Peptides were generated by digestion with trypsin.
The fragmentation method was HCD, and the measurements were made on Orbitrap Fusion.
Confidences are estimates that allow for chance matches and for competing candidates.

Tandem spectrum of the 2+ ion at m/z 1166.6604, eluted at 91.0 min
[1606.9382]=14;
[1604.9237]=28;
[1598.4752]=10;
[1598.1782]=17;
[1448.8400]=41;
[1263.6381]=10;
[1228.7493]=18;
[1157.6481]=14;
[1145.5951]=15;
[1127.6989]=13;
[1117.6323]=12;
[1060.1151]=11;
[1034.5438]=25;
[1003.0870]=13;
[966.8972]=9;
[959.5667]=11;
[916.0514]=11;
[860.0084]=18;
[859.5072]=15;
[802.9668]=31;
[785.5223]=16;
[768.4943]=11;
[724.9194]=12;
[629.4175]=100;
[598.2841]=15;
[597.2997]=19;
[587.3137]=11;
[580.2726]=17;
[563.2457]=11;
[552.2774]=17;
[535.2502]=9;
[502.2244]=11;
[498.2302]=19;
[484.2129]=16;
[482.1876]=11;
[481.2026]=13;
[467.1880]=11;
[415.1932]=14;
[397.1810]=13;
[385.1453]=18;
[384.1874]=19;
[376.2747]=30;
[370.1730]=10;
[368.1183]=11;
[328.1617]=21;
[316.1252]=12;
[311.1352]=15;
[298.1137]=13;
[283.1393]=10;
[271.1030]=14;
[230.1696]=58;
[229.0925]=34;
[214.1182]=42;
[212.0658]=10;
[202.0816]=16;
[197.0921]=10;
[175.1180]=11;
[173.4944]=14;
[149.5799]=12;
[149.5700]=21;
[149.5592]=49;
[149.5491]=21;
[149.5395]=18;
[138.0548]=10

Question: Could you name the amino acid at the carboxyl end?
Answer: It is lysine (K).

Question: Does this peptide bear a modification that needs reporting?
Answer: Yes, as follows: a TMT 6/10/11-plex tag on K20.

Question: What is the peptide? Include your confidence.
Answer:
- VNNSSLIGVGYTQTLRPGVK(+229.16), almost certain, 99%

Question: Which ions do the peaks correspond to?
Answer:
m/z 197.09: b2-NH3
m/z 202.08: internal-NS
m/z 214.12: b2
m/z 229.09: internal-NN
m/z 230.17: intact tag
m/z 298.11: internal-NNS-H2O
m/z 311.14: b3-NH3
m/z 316.13: internal-NNS
m/z 328.16: b3
m/z 376.27: y1
m/z 397.18: b4-H2O
m/z 415.19: b4
m/z 484.21: b5-H2O
m/z 502.22: b5
m/z 597.30: b6-H2O
m/z 598.28: b6-NH3
m/z 629.42: y4
m/z 724.92: y11 2+
m/z 768.49: y5-NH3
m/z 785.52: y5
m/z 802.97: y13 2+
m/z 859.51: y14 2+
m/z 860.01: y14 2+ isotope
m/z 916.05: y15 2+
m/z 959.57: y16 2+
m/z 1003.09: y17 2+
m/z 1060.12: y18 2+
m/z 1127.70: y8
m/z 1157.65: parent-H2O 2+
m/z 1228.75: y9
m/z 1448.84: y11
m/z 1604.92: y13

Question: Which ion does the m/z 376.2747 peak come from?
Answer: That's y1 at m/z 376.2747, in other words the last residue (K), charge 1+.

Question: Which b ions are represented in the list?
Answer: b2, b3, b4 and b5.

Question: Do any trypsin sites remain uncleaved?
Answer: Count: 0.